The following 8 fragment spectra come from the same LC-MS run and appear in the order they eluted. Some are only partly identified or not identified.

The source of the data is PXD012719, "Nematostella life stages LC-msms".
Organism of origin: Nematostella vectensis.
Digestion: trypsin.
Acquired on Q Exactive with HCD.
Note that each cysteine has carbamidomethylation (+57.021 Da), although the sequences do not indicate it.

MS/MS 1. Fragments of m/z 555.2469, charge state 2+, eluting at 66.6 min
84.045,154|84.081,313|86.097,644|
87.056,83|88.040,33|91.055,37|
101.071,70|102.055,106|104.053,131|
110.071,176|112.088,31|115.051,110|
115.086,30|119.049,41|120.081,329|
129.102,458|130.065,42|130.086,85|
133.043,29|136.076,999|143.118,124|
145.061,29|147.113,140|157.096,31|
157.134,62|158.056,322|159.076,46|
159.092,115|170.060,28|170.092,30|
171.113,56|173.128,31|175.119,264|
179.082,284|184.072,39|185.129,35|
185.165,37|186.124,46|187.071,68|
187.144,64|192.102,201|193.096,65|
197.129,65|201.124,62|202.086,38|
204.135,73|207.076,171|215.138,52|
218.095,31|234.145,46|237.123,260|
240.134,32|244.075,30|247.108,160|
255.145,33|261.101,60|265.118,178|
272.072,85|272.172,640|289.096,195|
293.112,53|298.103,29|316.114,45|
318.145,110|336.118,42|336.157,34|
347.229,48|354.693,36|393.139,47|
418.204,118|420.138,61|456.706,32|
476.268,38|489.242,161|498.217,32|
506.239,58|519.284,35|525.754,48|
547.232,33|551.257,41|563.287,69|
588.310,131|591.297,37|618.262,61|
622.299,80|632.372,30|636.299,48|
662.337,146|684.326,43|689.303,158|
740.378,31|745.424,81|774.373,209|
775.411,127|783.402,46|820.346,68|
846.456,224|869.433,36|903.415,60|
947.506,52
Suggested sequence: [Carbamyl]-YEGEVAGADR (moderate, 75%)
Peak annotations: imm. E-18 = 84.045 | imm. D = 88.040 | imm. E = 102.055 | imm. R-17 = 112.088 | imm. Y = 136.076 | y1 = 175.119 | a1 = 179.082 | b1 = 207.076 | internal EGE-18 = 298.103 | internal EGE = 316.114 | b2 = 336.118 | b3 = 393.139 | y4 = 418.204 | y5 = 489.242 | y6 = 588.310 | y8 = 774.373 | b8 = 820.346 | y9 = 903.415

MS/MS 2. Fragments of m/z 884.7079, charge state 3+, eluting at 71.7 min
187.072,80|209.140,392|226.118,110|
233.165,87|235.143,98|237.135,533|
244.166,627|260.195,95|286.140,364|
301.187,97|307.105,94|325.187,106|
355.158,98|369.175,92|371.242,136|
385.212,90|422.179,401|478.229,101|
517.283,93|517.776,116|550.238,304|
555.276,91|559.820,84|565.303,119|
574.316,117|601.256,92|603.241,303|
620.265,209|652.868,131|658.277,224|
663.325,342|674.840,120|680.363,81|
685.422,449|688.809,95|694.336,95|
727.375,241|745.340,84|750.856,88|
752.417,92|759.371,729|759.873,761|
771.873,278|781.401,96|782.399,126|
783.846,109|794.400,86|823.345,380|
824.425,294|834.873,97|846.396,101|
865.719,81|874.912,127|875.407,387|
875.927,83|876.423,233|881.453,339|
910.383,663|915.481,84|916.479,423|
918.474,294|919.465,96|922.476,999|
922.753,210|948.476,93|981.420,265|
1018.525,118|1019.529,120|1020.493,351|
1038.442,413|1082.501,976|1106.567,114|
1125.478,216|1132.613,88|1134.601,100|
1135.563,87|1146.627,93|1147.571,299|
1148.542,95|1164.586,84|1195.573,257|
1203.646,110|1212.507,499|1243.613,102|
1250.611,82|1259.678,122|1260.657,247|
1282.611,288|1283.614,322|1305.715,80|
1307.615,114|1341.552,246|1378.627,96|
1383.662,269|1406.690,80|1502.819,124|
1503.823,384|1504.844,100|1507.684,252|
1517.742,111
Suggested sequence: VGADYNPSASANYESSGASCLQSCR isolated at M+1 (high, 95%)
Peak annotations: y3 = 422.179 | y4 = 550.238 | b6-17 = 603.241 | b6 = 620.265 | y5 = 663.325 | y6 = 823.345 | y7 = 910.383 | y8 = 981.420 | y9 = 1038.442 | y10 = 1125.478 | y11 = 1212.507 | y12 = 1341.552

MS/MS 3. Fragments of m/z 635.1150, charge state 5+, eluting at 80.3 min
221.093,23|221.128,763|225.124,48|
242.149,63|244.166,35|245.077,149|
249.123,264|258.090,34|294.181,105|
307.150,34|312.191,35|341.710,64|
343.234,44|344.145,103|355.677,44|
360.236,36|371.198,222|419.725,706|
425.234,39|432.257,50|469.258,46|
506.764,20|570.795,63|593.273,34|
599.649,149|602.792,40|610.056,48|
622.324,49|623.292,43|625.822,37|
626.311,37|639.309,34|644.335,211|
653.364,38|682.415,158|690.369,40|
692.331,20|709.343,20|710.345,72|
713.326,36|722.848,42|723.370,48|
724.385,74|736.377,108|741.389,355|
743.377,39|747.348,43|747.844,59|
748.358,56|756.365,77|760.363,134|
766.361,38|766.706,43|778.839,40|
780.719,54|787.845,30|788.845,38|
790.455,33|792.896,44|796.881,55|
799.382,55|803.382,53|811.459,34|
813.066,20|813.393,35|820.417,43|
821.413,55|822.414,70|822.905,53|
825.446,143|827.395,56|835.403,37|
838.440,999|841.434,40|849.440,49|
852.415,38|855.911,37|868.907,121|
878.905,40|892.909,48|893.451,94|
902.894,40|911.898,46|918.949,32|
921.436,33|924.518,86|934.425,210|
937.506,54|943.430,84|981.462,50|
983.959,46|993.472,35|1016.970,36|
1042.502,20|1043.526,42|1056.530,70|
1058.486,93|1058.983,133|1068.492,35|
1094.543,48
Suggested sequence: TFMGSVSEYCIHHATTPITVVPPPDREK isolated at M+2 (high, 90%)
Peak annotations: a2 = 221.128 | b2 = 249.123 | internal VPP = 294.181 | internal TPI = 312.191 | y6^2+ = 371.198 | y7^2+ = 419.725 | y3 = 432.257 | y8^2+ = 469.258 | b6 = 623.292 | y5 = 644.335 | y6 = 741.389 | y7-17 = 821.413 | y7-17 isotope = 822.414 | y7 = 838.440 | b16-18^2+ = 902.894 | b16^2+ = 911.898 | y8 = 937.506 | b18^2+ = 1016.970 | b19-18^2+ = 1058.486 | b19-18^2+ isotope = 1058.983

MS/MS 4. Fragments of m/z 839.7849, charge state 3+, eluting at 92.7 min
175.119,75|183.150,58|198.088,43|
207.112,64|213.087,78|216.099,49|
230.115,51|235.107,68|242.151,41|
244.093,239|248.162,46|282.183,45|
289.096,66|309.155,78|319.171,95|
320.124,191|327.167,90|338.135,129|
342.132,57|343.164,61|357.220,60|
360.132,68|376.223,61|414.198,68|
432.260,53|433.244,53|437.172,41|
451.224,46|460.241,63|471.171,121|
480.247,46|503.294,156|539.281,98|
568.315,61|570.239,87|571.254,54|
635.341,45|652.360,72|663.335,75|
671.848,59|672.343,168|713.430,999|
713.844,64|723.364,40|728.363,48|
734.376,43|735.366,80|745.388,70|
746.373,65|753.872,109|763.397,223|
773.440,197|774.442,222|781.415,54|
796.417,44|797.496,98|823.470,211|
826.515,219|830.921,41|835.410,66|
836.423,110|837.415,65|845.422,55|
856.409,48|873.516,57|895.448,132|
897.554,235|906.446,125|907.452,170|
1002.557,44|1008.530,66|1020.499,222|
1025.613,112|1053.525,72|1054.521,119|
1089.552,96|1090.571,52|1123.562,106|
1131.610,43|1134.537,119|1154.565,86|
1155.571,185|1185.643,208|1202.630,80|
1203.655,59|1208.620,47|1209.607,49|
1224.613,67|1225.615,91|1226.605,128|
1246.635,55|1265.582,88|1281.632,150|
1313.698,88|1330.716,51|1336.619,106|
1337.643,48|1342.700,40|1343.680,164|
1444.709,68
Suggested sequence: KLEYTQPTQIQCQALPIALSGR isolated at M+2 (very high, 99%)
Peak annotations: y1 = 175.119 | internal ALP = 282.183 | internal TQP-18 = 309.155 | y3 = 319.171 | internal TQP = 327.167 | y7^2+ = 357.220 | internal CQA = 360.132 | y4 = 432.260 | y5 = 503.294 | b5 = 635.341 | y7 = 713.430 | b6-18 = 745.388 | b6-17 = 746.373 | b6 = 763.397 | y21^3+ = 796.417 | y8 = 826.515 | b14-18^2+ = 836.423 | b14^2+ = 845.422 | y9 = 897.554 | y10 = 1025.613 | b9 = 1089.552 | b19-17^2+ = 1090.571 | y11 = 1185.643 | b10 = 1202.630 | y12 = 1313.698 | b11 = 1330.716

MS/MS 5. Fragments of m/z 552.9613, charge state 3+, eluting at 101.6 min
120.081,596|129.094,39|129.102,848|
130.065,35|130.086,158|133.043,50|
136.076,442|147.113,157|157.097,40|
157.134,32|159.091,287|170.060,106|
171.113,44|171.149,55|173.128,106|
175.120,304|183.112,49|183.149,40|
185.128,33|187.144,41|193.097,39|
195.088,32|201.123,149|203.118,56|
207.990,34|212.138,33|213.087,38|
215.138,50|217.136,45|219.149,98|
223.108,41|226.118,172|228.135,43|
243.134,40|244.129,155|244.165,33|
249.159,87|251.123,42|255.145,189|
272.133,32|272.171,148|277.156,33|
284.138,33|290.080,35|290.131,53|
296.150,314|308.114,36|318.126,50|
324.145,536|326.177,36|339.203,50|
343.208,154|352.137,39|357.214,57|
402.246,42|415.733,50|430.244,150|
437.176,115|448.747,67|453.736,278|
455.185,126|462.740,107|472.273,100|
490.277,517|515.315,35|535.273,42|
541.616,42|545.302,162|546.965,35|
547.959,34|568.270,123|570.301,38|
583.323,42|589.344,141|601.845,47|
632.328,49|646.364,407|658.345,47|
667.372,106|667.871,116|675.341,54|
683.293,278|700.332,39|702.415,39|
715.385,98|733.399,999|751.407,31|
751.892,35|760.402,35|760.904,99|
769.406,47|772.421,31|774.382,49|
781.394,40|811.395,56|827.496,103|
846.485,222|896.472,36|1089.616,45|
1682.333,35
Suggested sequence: HWMLDKLSGVFAPR (very high, 99%)
Peak annotations: imm. F = 120.081 | internal GV-28 = 129.102 | internal GV = 157.097 | imm. W = 159.091 | internal LS-28 = 173.128 | y1 = 175.120 | internal LS-18 = 183.112 | internal LS = 201.123 | internal DK = 244.129 | y2-17 = 255.145 | y2 = 272.171 | internal WM-28 = 290.131 | a2 = 296.150 | internal WM = 318.126 | b2 = 324.145 | y3-17 = 326.177 | y3 = 343.208 | internal LDK = 357.214 | b3-18 = 437.176 | b7-18^2+ = 453.736 | b3 = 455.185 | b7^2+ = 462.740 | y4 = 490.277 | y10^2+ = 545.302 | prec-18^3+ = 546.965 | b4 = 568.270 | y5 = 589.344 | y11^2+ = 601.845 | y6 = 646.364 | y12^2+ = 667.372 | y12^2+ isotope = 667.871 | b5 = 683.293 | y7-18 = 715.385 | y7 = 733.399 | y13-18^2+ = 751.407 | y13-17^2+ = 751.892 | y13^2+ = 760.402 | b6 = 811.395 | y8 = 846.485 | y10 = 1089.616

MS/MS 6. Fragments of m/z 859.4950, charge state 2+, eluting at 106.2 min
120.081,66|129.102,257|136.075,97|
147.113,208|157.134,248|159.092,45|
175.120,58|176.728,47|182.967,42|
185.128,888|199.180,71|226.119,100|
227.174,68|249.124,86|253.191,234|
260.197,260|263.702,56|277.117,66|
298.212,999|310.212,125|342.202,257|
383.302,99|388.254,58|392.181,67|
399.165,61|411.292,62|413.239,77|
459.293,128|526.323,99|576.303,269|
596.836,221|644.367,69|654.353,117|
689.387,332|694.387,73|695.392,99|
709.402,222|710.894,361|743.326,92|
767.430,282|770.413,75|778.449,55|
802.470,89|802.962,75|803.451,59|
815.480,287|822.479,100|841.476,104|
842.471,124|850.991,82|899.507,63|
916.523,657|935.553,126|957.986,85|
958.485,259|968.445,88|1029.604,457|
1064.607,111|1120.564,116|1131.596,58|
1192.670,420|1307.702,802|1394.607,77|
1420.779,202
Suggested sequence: LALLDYLTNNKAQLK (very high, 99%)
Peak annotations: y1-18 = 129.102 | imm. Y = 136.075 | y1 = 147.113 | a2 = 157.134 | b2 = 185.128 | internal LL-28 = 199.180 | internal LL = 227.174 | y2 = 260.197 | b3 = 298.212 | internal LLD = 342.202 | a4 = 383.302 | y3 = 388.254 | internal LDY = 392.181 | b4 = 411.292 | internal ALLD = 413.239 | y4 = 459.293 | b5 = 526.323 | y10^2+ = 596.836 | y11^2+ = 654.353 | b6 = 689.387 | y12^2+ = 710.894 | y13^2+ = 767.430 | b7 = 802.470 | y14^2+ = 802.962 | y7 = 815.480 | prec-17^2+ = 850.991 | y8 = 916.523 | y9 = 1029.604 | b10 = 1131.596 | y10 = 1192.670 | y11 = 1307.702 | y12 = 1420.779

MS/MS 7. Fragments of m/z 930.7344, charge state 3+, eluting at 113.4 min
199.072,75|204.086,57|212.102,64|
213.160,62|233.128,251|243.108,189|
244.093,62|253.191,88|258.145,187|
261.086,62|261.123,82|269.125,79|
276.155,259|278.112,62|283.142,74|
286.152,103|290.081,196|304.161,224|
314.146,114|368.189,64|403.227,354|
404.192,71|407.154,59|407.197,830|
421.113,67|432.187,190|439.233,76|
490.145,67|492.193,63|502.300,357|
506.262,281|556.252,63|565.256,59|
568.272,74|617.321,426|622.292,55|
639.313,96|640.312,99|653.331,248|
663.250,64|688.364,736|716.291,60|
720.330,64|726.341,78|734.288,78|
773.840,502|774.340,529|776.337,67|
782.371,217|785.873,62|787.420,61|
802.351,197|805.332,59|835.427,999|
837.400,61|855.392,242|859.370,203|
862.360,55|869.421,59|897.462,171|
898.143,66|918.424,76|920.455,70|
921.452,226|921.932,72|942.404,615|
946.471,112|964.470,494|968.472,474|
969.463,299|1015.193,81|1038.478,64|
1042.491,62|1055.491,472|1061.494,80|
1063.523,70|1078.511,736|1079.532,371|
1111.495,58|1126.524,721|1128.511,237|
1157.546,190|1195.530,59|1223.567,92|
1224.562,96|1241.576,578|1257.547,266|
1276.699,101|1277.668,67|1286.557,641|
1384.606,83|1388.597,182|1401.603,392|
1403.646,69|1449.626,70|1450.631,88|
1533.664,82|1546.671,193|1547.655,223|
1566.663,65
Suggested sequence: KYFEASEICEMCYNEFADVVER isolated at M+1 (very high, 99%)
Peak annotations: y2-18 = 286.152 | y2 = 304.161 | y3 = 403.227 | internal YNE = 407.154 | b3 = 439.233 | y4 = 502.300 | b9-17^2+ = 556.252 | b4 = 568.272 | y5 = 617.321 | b5-17 = 622.292 | b5 = 639.313 | b5 isotope = 640.312 | y6 = 688.364 | b6 = 726.341 | y7 = 835.427 | b7 = 855.392 | y8-18 = 946.471 | y8 = 964.470 | b8 = 968.472 | y9-17 = 1061.494 | y9 = 1078.511 | b9-17 = 1111.495 | b9 = 1128.511 | y10-18 = 1223.567 | y10-17 = 1224.562 | y10 = 1241.576 | b10 = 1257.547 | y11-17 = 1384.606 | b11 = 1388.597 | y11 = 1401.603

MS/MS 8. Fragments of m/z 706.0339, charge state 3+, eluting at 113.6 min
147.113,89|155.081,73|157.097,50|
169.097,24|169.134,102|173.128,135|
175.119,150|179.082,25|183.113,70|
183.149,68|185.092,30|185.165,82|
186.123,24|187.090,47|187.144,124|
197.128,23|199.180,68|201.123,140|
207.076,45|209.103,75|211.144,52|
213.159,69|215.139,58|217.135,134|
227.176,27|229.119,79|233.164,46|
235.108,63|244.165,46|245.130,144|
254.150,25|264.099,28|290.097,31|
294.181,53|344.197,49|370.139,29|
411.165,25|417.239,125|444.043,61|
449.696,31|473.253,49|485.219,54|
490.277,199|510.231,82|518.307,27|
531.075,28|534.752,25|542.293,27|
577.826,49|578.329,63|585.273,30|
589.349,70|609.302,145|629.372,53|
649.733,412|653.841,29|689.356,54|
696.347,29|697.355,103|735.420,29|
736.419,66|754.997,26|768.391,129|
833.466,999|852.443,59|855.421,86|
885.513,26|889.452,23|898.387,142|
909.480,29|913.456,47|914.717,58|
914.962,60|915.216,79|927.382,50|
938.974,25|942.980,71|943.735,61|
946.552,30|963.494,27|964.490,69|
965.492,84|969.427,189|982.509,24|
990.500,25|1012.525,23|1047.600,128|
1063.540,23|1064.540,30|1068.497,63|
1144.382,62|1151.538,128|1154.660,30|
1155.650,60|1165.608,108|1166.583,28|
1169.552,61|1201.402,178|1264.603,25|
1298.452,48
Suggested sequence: AHDSVVSSDAVTLPFVPAFR isolated at M+1 (very high, 99%)
Peak annotations: y1 = 175.119 | b2 = 209.103 | internal SSD = 290.097 | internal PFV = 344.197 | b4 = 411.165 | y7^2+ = 417.239 | b9^2+ = 449.696 | y4-17 = 473.253 | b10^2+ = 485.219 | y4 = 490.277 | b5 = 510.231 | b11^2+ = 534.752 | b12^2+ = 585.273 | y5 = 589.349 | b6 = 609.302 | y6 = 736.419 | y7 = 833.466 | b9 = 898.387 | y8 = 946.552 | b10 = 969.427 | y9 = 1047.600 | b11 = 1068.497 | b12-18 = 1151.538 | b12 = 1169.552 | b13-18 = 1264.603